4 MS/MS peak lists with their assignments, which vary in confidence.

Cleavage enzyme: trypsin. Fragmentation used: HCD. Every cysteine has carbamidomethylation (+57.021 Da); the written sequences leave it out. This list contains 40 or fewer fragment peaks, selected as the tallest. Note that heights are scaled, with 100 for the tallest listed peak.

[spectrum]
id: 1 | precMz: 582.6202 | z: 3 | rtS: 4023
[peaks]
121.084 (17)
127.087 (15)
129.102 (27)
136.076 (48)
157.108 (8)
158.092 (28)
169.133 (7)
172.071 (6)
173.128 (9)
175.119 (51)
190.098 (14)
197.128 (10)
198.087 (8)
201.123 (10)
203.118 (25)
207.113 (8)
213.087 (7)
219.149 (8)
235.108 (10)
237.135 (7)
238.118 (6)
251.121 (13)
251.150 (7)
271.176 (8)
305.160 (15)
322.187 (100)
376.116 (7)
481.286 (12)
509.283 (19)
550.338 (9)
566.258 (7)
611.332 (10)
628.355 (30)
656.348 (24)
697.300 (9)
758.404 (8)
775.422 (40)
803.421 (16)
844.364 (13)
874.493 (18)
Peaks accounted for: y1 (175.119); y2 (322.187); y4 (566.258); y5 (697.300); y6 (844.364); b5 (509.283); b6 (656.348); b7 (803.421); y1-H2O (157.108); y1-NH3 (158.092); y2-NH3 (305.160); b2-NH3 (237.135); a5 (481.286); a6 (628.355); a7 (775.422); internal MED (376.116)
Matches:
1. RPPSAFFVFMEDFR (confidence 0.99)

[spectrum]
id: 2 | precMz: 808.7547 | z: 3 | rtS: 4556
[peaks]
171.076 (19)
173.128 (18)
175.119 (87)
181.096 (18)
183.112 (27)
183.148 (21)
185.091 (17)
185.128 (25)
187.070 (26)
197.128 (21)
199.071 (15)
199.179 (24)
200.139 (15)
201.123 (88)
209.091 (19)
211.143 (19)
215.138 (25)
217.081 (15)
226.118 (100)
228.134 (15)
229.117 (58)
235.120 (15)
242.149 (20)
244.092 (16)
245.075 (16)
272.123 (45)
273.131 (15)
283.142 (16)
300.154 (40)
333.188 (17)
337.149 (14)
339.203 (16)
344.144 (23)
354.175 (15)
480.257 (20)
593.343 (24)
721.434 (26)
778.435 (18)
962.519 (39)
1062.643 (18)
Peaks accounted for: y1 (175.119); y3 (333.188); y4 (480.257); y5 (593.343); y6 (721.434); b3 (272.123); internal LDA (300.154); internal DLD (344.144)
Matches:
1. GVDLDALLDM[Oxidation]STDELVKLFSAR (confidence 0.90)

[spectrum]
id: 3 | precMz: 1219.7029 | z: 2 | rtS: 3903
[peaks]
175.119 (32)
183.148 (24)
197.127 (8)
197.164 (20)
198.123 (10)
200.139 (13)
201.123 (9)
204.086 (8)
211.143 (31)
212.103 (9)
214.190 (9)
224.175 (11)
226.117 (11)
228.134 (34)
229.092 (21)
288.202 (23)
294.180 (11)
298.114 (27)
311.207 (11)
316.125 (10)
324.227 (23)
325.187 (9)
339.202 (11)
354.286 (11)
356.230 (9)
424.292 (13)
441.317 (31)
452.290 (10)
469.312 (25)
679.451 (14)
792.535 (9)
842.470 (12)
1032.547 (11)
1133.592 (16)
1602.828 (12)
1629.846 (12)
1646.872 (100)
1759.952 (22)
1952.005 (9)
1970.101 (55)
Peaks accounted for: y1 (175.119); y2 (288.202); y7 (842.470); y10 (1133.592); y15 (1646.872); y16 (1759.952); y18 (1970.101); b3 (356.230); b4 (469.312); b6 (679.451); b7 (792.535); y15-NH3 (1629.846); b2-H2O (224.175); b3-NH3 (339.202); b4-NH3 (452.290); a2 (214.190); a4 (441.317); internal LP-CO (183.148); internal PQ-CO (198.123); internal LN-CO (200.139); internal TV (201.123); internal LP (211.143); internal PQ (226.117); internal LN (228.134); internal LPI (324.227); internal NLP (325.187)
Matches:
1. KLNLPILPTTTIGSFPQTVELR (confidence 0.90)

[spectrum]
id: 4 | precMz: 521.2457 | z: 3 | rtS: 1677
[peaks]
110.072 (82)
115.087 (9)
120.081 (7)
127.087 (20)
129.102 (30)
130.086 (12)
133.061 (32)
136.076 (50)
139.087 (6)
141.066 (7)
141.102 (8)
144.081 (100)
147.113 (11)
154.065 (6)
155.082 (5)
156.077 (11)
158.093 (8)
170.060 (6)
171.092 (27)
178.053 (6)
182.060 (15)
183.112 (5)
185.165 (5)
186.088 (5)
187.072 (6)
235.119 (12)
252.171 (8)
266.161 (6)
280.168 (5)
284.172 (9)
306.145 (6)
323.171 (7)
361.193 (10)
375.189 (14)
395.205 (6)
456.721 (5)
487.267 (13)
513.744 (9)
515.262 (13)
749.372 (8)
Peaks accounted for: y1 (147.113); y2 (284.172); y6 (749.372); y6^2 (375.189); y1-H2O (129.102); y1-NH3 (130.086); y2-H2O (266.161); y3-H2O (395.205); internal GGA (186.088); imm H (110.072)
Matches:
1. KGGGGGGGGGGGGAQHEHK (confidence 0.60)